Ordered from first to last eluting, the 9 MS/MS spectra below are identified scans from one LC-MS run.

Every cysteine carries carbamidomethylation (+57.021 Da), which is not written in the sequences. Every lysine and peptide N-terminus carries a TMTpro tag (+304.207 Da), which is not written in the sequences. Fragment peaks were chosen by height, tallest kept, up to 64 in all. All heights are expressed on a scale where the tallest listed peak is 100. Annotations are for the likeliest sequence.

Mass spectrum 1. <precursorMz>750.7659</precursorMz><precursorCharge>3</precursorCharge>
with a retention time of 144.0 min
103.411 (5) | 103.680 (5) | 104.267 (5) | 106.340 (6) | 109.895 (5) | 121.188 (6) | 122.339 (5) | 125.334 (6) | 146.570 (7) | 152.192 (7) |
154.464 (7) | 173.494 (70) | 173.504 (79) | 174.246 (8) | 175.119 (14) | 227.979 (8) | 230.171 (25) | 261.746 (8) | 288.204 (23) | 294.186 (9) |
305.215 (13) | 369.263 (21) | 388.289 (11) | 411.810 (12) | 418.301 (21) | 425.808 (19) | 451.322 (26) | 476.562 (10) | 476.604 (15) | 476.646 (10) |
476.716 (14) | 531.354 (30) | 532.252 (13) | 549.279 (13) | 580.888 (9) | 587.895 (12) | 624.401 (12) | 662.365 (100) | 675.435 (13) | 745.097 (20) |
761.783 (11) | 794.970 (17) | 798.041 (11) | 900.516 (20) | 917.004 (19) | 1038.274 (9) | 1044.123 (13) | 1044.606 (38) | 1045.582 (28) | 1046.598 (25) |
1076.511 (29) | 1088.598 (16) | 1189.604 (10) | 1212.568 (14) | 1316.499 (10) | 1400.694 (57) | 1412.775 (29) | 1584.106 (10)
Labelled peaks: {"175.119": "y1", "305.215": "whole tag", "418.301": "b1", "425.808": "b2^2+", "531.354": "b4^2+", "532.252": "y4-NH3", "549.279": "y4", "587.895": "b5^2+", "662.365": "y5", "745.097": "precursor-NH3^3+", "794.970": "b10^2+", "917.004": "y14^2+", "1076.511": "y10", "1189.604": "y11", "1400.694": "y13"}
Candidate: LKPNLGNGADLPNYR
Match confidence: 0.99
Cleavages seen: 7 of 14; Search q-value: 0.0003; From protein: Nuclear migration protein nudC (Nudc, O35685); Protein positions: 160-174; Species: Mus musculus

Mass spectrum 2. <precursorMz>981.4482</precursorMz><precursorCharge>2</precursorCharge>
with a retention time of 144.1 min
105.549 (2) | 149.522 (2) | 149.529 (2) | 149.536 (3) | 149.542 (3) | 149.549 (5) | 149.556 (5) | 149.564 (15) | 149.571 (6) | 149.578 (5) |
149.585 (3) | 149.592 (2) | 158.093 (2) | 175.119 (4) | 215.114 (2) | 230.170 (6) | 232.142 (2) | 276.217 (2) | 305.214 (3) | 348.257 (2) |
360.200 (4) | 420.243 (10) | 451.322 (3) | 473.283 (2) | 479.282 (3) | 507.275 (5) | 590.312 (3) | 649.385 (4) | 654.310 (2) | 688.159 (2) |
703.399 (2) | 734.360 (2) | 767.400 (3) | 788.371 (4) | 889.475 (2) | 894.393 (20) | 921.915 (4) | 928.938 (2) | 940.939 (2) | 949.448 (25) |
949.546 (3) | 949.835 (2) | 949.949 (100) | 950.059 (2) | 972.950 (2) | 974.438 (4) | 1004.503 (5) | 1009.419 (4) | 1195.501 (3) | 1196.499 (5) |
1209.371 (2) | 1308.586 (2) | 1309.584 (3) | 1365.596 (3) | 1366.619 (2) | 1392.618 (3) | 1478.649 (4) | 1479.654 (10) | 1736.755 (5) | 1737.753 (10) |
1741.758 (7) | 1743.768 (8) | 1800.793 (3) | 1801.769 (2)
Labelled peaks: {"158.093": "y1-NH3", "175.119": "y1", "215.114": "y2-NH3", "232.142": "y2", "305.214": "whole tag", "360.200": "y4", "420.243": "b1", "473.283": "y5", "479.282": "a2", "507.275": "b2", "590.312": "b3-CH4SO", "654.310": "b3", "703.399": "b4-CH4SO", "734.360": "y7", "767.400": "b4", "889.475": "b5-CH4SO", "894.393": "y8", "949.448": "precursor-CH4SO^2+", "1004.503": "b6-CH4SO", "1009.419": "y9", "1195.501": "y10", "1308.586": "y11", "1309.584": "y11 isotope", "1478.649": "y13-CH4SO"}
Candidate: DSM[Oxidation]IWDCTCIGAGR
Match confidence: 0.99
Cleavages seen: 11 of 13; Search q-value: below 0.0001; From protein: Fibronectin (Fn1, P11276); Protein positions: 118-131; Species: Mus musculus

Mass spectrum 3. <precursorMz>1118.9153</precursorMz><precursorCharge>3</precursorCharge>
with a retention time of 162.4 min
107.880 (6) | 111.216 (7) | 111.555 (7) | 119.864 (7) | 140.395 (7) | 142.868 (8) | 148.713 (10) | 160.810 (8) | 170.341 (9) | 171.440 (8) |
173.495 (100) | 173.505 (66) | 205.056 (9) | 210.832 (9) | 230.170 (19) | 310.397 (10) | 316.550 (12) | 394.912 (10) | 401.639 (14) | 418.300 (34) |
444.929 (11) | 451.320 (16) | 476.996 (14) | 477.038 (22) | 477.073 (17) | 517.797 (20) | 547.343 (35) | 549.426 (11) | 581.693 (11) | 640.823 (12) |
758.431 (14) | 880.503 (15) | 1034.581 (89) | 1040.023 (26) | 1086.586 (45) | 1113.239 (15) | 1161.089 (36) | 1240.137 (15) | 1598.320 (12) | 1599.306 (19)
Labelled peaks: {"418.300": "b1", "451.320": "y1", "517.797": "y8^2+", "547.343": "b2", "758.431": "b4", "880.503": "y6", "1034.581": "y8", "1040.023": "b13^2+", "1113.239": "precursor-NH3^3+", "1161.089": "b15^2+"}
Candidate: LEPNLGEDDEDKDLEPGPSGTSK
Match confidence: 0.90
Cleavages seen: 7 of 22; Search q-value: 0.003; From protein: Symplekin (Sympk, Q80X82); Protein positions: 362-384; Species: Mus musculus

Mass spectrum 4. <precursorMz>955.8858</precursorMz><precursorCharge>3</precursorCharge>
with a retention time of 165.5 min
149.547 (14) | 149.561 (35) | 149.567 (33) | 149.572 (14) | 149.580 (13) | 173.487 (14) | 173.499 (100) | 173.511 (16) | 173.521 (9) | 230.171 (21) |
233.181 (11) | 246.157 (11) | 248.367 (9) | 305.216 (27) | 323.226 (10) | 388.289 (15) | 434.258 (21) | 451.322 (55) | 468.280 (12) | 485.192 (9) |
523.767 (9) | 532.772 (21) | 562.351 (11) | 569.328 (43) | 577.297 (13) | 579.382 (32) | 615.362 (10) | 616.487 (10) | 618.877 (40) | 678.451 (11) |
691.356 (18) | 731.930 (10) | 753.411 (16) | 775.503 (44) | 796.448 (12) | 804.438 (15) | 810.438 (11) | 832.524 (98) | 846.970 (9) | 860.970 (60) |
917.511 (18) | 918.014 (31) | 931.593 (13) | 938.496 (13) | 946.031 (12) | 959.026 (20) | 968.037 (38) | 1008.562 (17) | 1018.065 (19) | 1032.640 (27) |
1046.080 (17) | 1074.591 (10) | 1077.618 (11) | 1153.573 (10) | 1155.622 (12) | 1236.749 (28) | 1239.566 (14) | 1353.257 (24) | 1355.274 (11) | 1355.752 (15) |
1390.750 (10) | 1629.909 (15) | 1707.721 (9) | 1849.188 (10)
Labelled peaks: {"305.216": "whole tag", "434.258": "b1", "451.322": "y1", "485.192": "internal PEEE", "562.351": "y2-NH3", "579.382": "y2", "618.877": "b6^2+", "678.451": "y3", "691.356": "b4", "731.930": "b8^2+", "775.503": "y4", "796.448": "b9^2+", "804.438": "b5", "832.524": "y5", "860.970": "b10^2+", "917.511": "b11^2+", "918.014": "b11^2+ isotope", "931.593": "y6", "959.026": "b12-H2O^2+", "968.037": "b12^2+", "1008.562": "b13-H2O^2+", "1032.640": "y7", "1046.080": "b14^2+", "1236.749": "b6", "1629.909": "y12"}
Candidate: EAGELKPEEEITVGPVQK
Match confidence: 0.99
Cleavages seen: 14 of 17; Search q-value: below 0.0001; From protein: Coatomer subunit beta (Copb1, Q9JIF7); Protein positions: 496-513; Species: Mus musculus

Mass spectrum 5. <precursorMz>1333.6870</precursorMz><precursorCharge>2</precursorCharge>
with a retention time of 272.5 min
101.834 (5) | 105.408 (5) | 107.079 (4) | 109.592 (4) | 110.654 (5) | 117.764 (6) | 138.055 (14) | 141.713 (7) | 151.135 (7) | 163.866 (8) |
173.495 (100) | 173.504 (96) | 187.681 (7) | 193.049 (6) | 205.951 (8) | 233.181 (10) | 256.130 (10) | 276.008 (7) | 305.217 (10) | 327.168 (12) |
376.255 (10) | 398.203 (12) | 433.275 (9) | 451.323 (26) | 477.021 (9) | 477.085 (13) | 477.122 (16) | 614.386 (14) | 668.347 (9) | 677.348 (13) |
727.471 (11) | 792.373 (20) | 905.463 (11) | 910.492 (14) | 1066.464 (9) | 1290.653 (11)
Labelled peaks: {"305.217": "whole tag", "433.275": "b2", "451.323": "y1", "614.386": "y2", "677.348": "b4", "727.471": "y3", "792.373": "b5", "905.463": "b6", "1290.653": "b10"}
Candidate: GAEDDLNTVAAGTMTGMLYK
Match confidence: 0.90
Cleavages seen: 8 of 19; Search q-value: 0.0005; From protein: Mitochondrial import inner membrane translocase subunit Tim23 (Timm23, Q9WTQ8); Protein positions: 150-169; Species: Mus musculus

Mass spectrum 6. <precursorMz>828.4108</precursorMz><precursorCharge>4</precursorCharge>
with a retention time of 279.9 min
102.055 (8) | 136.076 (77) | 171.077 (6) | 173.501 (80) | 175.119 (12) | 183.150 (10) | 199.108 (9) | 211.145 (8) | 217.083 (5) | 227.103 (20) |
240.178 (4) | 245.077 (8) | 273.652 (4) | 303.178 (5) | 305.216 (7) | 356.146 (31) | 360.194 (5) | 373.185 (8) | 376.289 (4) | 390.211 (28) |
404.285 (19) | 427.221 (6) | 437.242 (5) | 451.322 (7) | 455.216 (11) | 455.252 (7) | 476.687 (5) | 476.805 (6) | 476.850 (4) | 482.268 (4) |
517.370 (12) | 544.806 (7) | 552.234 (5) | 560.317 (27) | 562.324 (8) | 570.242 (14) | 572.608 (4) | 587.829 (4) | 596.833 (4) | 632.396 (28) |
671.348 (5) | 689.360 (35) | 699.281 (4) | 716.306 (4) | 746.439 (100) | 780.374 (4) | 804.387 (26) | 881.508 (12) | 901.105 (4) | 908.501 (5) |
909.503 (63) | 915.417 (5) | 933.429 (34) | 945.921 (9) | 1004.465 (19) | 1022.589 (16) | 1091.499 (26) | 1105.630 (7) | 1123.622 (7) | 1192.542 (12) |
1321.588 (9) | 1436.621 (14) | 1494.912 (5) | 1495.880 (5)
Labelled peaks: {"102.055": "immonium E", "136.076": "immonium Y", "175.119": "y1", "183.150": "internal PL-CO", "199.108": "internal PE-CO", "211.145": "internal PL", "217.083": "internal DE-CO", "227.103": "internal PE", "245.077": "internal DE", "303.178": "y2", "305.216": "whole tag", "356.146": "internal PEE", "373.185": "y3-NH3", "376.289": "a1", "390.211": "y3", "404.285": "b1", "437.242": "internal PLPE", "455.216": "internal PEEV", "517.370": "b2", "560.317": "y5", "570.242": "internal PEEVD", "632.396": "b3", "671.348": "y6-H2O", "689.360": "y6", "699.281": "internal PEEVDE", "746.439": "b4", "804.387": "y7", "881.508": "a5", "909.503": "b5", "915.417": "y8-H2O", "933.429": "y8", "945.921": "y17^2+", "1004.465": "y9", "1022.589": "b6", "1091.499": "y10", "1105.630": "b7-H2O", "1192.542": "y11", "1321.588": "y12", "1436.621": "y13"}
Candidate: VLDNYLTSPLPEEVDETSAEDEGISQR
Match confidence: 0.99
Cleavages seen: 19 of 26; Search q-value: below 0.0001; From protein: Chloride intracellular channel protein 1 (Clic1, Q9Z1Q5); Protein positions: 139-165; Species: Mus musculus

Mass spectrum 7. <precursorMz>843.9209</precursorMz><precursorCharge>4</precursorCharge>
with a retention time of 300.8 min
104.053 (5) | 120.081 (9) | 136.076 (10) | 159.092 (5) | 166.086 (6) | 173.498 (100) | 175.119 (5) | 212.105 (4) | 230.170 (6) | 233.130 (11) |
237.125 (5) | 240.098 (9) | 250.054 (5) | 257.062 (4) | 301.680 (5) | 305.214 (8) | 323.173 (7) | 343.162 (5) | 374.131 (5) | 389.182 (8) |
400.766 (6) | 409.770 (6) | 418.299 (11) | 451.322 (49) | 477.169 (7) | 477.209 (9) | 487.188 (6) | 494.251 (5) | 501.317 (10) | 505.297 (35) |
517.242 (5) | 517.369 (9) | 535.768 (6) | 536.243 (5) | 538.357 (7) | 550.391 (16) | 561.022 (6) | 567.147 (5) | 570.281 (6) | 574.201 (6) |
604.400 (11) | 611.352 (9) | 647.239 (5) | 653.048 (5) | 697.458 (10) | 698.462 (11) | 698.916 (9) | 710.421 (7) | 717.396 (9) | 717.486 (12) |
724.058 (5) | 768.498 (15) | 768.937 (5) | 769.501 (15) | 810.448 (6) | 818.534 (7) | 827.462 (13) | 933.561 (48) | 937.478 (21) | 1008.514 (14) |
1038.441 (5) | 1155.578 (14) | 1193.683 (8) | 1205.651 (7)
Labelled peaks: {"120.081": "immonium F", "136.076": "immonium Y", "159.092": "immonium W", "175.119": "y1", "305.214": "whole tag", "323.173": "internal PPQ", "343.162": "internal DNL", "501.317": "y4", "505.297": "b2", "717.396": "y6", "827.462": "b5", "937.478": "y8", "1008.514": "y9", "1155.578": "y10"}
Candidate: AEPPQCTSLAWSADGQTLFAGYTDNLVR
Match confidence: 0.90
Cleavages seen: 8 of 27; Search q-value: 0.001; From protein: Small ribosomal subunit protein RACK1 (Rack1, P68040); Protein positions: 281-308; Species: Mus musculus

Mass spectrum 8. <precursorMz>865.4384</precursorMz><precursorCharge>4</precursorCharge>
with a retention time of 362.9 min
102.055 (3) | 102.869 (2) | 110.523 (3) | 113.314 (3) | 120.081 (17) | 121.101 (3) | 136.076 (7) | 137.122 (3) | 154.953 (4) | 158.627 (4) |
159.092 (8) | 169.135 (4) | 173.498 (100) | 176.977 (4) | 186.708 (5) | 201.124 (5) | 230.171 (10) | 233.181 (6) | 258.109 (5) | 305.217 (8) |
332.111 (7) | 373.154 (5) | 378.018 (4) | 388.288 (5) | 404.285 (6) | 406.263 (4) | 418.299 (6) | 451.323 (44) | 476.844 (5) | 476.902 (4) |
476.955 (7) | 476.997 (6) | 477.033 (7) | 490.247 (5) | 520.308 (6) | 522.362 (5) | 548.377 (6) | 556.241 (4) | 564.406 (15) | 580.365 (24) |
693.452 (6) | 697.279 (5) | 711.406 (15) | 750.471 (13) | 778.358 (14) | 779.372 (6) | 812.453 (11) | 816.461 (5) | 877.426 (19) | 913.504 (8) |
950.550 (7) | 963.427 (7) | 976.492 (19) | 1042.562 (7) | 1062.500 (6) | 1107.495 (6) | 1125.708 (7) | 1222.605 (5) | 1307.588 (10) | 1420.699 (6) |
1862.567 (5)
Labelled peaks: {"102.055": "immonium E", "136.076": "immonium Y", "258.109": "internal EAG", "305.217": "whole tag", "332.111": "internal SED", "406.263": "a1", "451.323": "y1", "520.308": "a2", "564.406": "y2", "693.452": "y3", "750.471": "y4", "778.358": "b4", "877.426": "b5", "950.550": "y6", "976.492": "b6", "1307.588": "b9", "1420.699": "b10"}
Candidate: ENDDVVSEDLVQQDVQDLYEAGELK
Match confidence: 0.90
Cleavages seen: 10 of 24; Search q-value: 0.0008

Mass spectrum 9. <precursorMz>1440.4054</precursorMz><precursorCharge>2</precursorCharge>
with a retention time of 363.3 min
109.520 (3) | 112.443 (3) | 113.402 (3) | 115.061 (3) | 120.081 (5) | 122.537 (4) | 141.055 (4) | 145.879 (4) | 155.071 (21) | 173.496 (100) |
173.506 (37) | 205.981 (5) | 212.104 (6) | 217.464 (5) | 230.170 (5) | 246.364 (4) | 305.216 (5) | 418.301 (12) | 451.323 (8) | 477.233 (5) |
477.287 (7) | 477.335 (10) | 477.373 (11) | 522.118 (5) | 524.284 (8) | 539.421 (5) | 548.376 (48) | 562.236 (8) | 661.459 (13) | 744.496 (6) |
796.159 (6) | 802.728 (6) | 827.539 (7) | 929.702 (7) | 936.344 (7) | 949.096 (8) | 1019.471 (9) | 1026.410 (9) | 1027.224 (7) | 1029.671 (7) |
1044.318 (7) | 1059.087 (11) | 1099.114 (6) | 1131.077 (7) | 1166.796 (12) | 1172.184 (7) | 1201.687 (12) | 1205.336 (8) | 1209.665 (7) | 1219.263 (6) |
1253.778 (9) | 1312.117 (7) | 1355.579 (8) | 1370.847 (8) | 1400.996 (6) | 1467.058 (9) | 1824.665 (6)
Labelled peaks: {"305.216": "whole tag", "418.301": "b1", "451.323": "y1", "524.284": "internal PNIQA", "548.376": "y2", "661.459": "y3", "744.496": "b5", "827.539": "b6-H2O", "1029.671": "b8", "1370.847": "b12"}
Candidate: LLGGVTIAQGGVLPNIQAVLLPK
Match confidence: 0.90
Cleavages seen: 7 of 22; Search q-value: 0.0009

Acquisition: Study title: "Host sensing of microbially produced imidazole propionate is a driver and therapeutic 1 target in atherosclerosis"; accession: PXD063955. Sampled organism(s): Mus musculus. Digest: trypsin. These are HCD spectra acquired on Orbitrap Fusion.